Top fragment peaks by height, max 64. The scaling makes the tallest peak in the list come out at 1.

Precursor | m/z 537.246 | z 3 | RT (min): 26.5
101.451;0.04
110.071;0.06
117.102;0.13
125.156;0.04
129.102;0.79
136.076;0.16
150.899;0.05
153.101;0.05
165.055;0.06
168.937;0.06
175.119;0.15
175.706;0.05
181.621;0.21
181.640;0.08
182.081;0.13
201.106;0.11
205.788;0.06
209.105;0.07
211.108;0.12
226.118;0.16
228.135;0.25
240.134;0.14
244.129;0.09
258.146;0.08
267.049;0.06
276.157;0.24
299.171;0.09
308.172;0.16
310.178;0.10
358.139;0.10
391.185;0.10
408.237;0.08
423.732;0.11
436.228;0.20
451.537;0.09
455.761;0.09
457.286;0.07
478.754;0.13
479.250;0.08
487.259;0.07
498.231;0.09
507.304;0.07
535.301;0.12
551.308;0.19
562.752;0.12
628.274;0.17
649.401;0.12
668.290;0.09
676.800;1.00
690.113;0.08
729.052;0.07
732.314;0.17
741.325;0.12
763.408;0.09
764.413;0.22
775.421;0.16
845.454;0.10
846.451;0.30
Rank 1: KEPMEVDDDYGRR - very strong
Modifications: none
Monoisotopic mass: 1608.7202 Da
Intensity explained: 35%
Cleavages seen: 8 of 12
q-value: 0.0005
Precursor neutral mass: 1608.716 Da
Order not fixed by the main ion series: V6-D7, Y10-R12
Peak identities: y1 +R (175.12) | y4 +YGR (551.31) | y4(2+) (276.16) | y6(2+) +DD (391.19) | y8(2+) +VD (498.23) | y9(2+) +E (562.75) | y10(2+) +M (628.27) | y11(2+) +P (676.80) | y11(3+) (451.54) | y12(2+) +E (741.33) | b2 +KE (258.15) | y11-NH3(2+) (668.29) | y12-H2O(2+) (732.31) | b2-H2O (240.13) | imm. Y (136.08)

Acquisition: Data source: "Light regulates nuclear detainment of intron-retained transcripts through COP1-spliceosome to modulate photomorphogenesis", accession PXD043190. The sample material stems from Arabidopsis thaliana. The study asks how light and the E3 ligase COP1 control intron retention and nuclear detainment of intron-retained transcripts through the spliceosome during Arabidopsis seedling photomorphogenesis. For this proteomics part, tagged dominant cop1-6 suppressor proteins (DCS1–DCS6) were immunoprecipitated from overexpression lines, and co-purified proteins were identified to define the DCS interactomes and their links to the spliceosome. Conditions of this sample: genotype: DCS3 overexpression (HA tag); treatment: immunoprecipitation bait DCS3 (HA tag). The digestion used trypsin. Precursors were fragmented using HCD; instrument: Orbitrap Fusion.